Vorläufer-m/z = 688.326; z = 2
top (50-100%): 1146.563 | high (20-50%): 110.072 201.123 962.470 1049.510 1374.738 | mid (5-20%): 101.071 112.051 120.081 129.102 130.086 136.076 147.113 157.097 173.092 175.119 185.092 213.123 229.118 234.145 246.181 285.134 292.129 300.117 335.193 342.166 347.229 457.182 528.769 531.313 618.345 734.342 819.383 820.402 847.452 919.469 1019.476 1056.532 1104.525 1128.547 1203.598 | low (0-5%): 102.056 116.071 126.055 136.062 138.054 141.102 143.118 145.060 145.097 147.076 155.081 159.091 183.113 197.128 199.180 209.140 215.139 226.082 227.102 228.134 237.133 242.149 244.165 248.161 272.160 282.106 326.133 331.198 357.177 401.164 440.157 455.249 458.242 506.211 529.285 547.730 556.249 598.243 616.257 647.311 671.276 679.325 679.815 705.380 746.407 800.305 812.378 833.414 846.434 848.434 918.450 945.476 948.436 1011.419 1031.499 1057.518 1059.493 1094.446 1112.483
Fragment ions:
| m/z | ion |
|---|---|
| 147.113 | y1 |
| 246.181 | y2 |
| 347.229 | y3 |
| 705.380 | y6 |
| 820.402 | y7 |
| 919.469 | y8 |
| 1056.532 | y9 |
| 528.769 | y9++ |
| 1203.598 | y10 |
| 457.182 | b3 |
| 556.249 | b4 |
| 671.276 | b5 |
| 129.102 | y1-H2O |
| 130.086 | y1-NH3 |
| 1011.419 | b8-H2O |
| 506.211 | b8-H2O++ |
| 145.060 | a1 |
| 292.129 | a2 |
| 679.325 | parent-H2O++ |
| 679.815 | parent-NH3++ |
| 101.071 | Imm-Q |
| 102.056 | Imm-E |
| 110.072 | Imm-H |
| 120.081 | Imm-F |
Assignment: [Carbamidomethyl]-DFHVDEQTTVK [50%] / D[Carbamidomethyl]FHVDEQTTVK [40%]
Positional isomers that this scan does not fully resolve.
Taxon: Bos taurus

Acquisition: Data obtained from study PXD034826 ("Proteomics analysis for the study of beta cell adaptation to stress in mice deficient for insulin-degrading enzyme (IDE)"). The sample analysed here came from Mus musculus. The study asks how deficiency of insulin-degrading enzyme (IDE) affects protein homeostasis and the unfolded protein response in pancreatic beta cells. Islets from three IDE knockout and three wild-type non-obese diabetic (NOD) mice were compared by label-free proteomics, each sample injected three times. Sample conditions: strain: NOD; material: pancreatic islets. Proteolysis was carried out with trypsin. Acquisition was done on timsTOF. Peaks come from MaxQuant's processed lists, in which most multiply charged fragments are given as 1+.